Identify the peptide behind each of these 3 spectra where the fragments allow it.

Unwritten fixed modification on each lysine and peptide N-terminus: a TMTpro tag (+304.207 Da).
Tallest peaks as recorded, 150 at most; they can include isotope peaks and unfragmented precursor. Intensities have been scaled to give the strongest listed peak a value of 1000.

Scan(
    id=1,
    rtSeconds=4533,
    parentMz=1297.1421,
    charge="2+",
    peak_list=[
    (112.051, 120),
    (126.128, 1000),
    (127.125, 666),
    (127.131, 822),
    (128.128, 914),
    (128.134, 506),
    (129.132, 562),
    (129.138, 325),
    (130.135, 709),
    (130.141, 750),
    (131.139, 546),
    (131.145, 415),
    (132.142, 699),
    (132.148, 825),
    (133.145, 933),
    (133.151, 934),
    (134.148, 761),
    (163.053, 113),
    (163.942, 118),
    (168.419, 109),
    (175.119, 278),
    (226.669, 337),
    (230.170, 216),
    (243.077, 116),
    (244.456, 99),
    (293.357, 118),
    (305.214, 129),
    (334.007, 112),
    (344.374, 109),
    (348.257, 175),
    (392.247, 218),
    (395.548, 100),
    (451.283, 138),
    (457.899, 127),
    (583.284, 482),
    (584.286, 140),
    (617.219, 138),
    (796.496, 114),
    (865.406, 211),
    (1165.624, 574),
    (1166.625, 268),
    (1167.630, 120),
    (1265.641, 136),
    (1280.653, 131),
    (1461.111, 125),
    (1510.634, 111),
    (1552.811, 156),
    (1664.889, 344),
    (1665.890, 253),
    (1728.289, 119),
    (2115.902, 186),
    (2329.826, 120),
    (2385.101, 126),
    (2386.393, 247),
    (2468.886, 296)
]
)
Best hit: SSMGM[Oxidation]DISAIDLINIESFSSR
Match confidence: uncertain
Also possible: SSM[Oxidation]GMDISAIDLINIESFSSR (outside chance)
From protein: Nucleolar protein 56 (NOP56, O00567)
Measured neutral mass: 2592.270 Da
Annotation (top candidate):
m/z 175.119: y(1)
m/z 583.284: y(5)
m/z 1165.624: y(10)
m/z 1280.653: y(11)
m/z 1664.889: y(15)
m/z 392.247: b(1)
m/z 865.406: b(6)-CH4SO
m/z 451.283: a(2)
m/z 305.214: cleaved tag
m/z 126.128: reporter ion
m/z 127.125: reporter ion
m/z 127.131: reporter ion
m/z 128.128: reporter ion
m/z 128.134: reporter ion
m/z 129.132: reporter ion
m/z 129.138: reporter ion
m/z 130.135: reporter ion
m/z 130.141: reporter ion
m/z 131.139: reporter ion
m/z 131.145: reporter ion
m/z 132.142: reporter ion
m/z 132.148: reporter ion
m/z 133.145: reporter ion
m/z 133.151: reporter ion
m/z 134.148: reporter ion
m/z 584.286: y(5) M+1
m/z 1166.625: y(10) M+1
m/z 1167.630: y(10) M+2
m/z 1665.890: y(15) M+1

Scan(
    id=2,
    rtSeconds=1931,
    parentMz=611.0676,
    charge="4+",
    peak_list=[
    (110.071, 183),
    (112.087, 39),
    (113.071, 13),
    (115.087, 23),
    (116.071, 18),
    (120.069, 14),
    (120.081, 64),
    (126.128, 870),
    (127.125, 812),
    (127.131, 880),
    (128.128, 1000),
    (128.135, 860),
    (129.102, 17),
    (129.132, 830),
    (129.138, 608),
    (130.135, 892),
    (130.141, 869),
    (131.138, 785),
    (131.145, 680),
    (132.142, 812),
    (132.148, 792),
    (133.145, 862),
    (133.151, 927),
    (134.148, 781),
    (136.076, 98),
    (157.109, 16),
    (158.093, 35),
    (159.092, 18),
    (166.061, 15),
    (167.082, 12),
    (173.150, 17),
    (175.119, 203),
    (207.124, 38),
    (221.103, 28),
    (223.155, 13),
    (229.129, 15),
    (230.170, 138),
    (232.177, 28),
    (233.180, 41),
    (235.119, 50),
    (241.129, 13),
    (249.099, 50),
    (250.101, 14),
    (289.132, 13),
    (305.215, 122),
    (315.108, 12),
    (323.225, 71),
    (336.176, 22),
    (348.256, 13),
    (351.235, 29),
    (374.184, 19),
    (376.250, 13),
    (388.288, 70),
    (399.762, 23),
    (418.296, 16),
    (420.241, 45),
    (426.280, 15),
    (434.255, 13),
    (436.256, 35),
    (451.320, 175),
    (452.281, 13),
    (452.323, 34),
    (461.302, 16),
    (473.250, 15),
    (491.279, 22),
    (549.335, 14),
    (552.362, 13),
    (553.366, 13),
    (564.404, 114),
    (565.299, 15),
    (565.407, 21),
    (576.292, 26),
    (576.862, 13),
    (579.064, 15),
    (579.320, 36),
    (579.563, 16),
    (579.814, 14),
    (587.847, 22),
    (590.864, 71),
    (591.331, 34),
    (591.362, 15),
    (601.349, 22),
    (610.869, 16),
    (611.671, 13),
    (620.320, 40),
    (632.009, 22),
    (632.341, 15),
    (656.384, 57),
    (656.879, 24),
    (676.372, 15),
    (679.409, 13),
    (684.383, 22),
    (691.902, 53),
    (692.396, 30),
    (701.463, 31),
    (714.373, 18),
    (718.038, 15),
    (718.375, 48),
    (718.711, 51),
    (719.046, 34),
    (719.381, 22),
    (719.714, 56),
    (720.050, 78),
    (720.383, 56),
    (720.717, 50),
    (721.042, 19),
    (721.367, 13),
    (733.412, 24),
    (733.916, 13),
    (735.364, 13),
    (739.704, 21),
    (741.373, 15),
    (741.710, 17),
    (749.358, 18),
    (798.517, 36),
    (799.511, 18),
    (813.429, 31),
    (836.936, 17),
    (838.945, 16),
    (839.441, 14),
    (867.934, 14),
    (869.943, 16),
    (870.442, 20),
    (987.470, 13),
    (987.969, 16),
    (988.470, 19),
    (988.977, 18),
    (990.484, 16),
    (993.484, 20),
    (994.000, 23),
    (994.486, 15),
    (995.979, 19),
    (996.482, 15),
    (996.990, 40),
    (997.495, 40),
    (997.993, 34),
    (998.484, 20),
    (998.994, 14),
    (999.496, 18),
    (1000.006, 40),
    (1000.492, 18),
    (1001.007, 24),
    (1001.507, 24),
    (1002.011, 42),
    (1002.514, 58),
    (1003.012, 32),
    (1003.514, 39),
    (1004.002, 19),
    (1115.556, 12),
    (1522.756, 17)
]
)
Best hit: DAEEKYREM[Oxidation]M[Oxidation]IVMR
Match confidence: favoured
Measured neutral mass: 2440.241 Da
Annotation:
m/z 175.119: y(1)
m/z 420.241: b(1)
m/z 491.279: b(2)
m/z 620.320: b(3)
m/z 749.358: b(4)
m/z 591.331: b(5)++
m/z 157.109: y(1)-H2O
m/z 158.093: y(1)-NH3
m/z 289.132: y(2)-NH3
m/z 601.349: y(5)-CH4SO
m/z 1002.514: y(13)-H2O++
m/z 721.367: a(4)
m/z 112.087: Imm-R-NH3
m/z 136.076: Imm-Y
m/z 305.215: cleaved tag
m/z 126.128: reporter ion
m/z 127.125: reporter ion
m/z 127.131: reporter ion
m/z 128.128: reporter ion
m/z 128.135: reporter ion
m/z 129.132: reporter ion
m/z 129.138: reporter ion
m/z 130.135: reporter ion
m/z 130.141: reporter ion
m/z 131.138: reporter ion
m/z 131.145: reporter ion
m/z 132.142: reporter ion
m/z 132.148: reporter ion
m/z 133.145: reporter ion
m/z 133.151: reporter ion
m/z 134.148: reporter ion
m/z 1003.012: y(13)-H2O++ M+1
m/z 1003.514: y(13)-H2O++ M+2

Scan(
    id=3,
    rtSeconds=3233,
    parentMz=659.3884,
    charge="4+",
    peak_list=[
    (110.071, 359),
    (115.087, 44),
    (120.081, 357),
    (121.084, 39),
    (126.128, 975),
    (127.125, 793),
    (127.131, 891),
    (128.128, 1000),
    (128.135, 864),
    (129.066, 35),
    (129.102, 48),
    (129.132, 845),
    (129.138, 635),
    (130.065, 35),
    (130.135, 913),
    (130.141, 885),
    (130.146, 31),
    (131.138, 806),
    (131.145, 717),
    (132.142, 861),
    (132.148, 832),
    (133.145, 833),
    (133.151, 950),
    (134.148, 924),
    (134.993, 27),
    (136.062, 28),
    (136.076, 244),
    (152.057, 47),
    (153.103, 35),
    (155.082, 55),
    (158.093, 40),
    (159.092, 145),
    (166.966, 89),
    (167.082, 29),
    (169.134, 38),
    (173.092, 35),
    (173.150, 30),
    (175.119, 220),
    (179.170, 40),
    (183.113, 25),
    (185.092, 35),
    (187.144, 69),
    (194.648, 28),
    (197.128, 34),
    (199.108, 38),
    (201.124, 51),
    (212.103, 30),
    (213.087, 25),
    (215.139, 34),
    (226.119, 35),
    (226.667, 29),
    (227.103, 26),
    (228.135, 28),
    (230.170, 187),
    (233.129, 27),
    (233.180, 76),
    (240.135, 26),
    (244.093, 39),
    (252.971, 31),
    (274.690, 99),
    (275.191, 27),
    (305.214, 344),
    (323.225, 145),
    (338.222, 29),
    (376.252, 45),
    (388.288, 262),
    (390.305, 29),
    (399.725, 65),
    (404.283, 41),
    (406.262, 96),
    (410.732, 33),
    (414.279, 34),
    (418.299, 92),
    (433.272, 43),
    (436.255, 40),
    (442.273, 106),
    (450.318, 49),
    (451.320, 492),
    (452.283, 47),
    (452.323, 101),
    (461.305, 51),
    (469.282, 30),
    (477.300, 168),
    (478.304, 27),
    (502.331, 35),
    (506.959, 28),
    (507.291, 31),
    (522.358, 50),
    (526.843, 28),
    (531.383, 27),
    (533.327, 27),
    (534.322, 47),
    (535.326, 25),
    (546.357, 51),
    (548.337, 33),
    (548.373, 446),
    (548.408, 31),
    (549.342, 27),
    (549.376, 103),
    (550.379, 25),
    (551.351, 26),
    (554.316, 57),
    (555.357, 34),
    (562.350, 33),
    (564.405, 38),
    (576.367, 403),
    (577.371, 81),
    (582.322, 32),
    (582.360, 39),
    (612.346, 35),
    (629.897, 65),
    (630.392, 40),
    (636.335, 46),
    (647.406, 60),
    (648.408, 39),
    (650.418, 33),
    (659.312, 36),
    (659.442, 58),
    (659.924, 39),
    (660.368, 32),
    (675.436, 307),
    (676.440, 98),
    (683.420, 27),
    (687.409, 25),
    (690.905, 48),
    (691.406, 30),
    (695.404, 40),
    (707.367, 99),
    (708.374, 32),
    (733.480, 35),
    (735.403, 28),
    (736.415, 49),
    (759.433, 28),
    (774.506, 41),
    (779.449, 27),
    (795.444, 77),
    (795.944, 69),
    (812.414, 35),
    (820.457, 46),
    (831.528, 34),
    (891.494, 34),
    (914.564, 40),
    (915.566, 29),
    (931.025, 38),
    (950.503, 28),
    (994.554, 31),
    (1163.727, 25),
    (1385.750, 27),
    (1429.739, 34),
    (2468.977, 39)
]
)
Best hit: TAVVVGTITDDVRVQEVPK
Match confidence: secure
PTMs: only the fixed ones
Intensity explained: 75%
From protein: Large ribosomal subunit protein eL18 (RPL18, Q07020)
Measured neutral mass: 2633.524 Da
Annotation:
m/z 451.320: y(1)
m/z 548.373: y(2)
m/z 274.690: y(2)++
m/z 629.897: y(8)++
m/z 687.409: y(9)++
m/z 795.444: y(11)++
m/z 931.025: y(14)++
m/z 406.262: b(1)
m/z 477.300: b(2)
m/z 576.367: b(3)
m/z 675.436: b(4)
m/z 774.506: b(5)
m/z 831.528: b(6)
m/z 994.554: b(16)++
m/z 736.415: y(10)-NH3++
m/z 914.564: b(7)-H2O
m/z 305.214: cleaved tag
m/z 126.128: reporter ion
m/z 127.125: reporter ion
m/z 127.131: reporter ion
m/z 128.128: reporter ion
m/z 128.135: reporter ion
m/z 129.132: reporter ion
m/z 129.138: reporter ion
m/z 130.135: reporter ion
m/z 130.141: reporter ion
m/z 130.146: reporter ion
m/z 131.138: reporter ion
m/z 131.145: reporter ion
m/z 132.142: reporter ion
m/z 132.148: reporter ion
m/z 133.145: reporter ion
m/z 133.151: reporter ion
m/z 134.148: reporter ion
m/z 275.191: y(2)++ M+1
m/z 452.323: y(1) M+1
m/z 478.304: b(2) M+1
m/z 549.376: y(2) M+1
m/z 550.379: y(2) M+2
m/z 577.371: b(3) M+1
m/z 630.392: y(8)++ M+1
m/z 676.440: b(4) M+1
m/z 795.944: y(11)++ M+1
m/z 915.566: b(7)-H2O M+1

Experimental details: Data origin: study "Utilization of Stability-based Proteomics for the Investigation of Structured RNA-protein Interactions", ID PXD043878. The material is from Homo sapiens. The enzyme used for digestion was trypsin. Fragmentation by HCD; spectra measured on Orbitrap Exploris 480.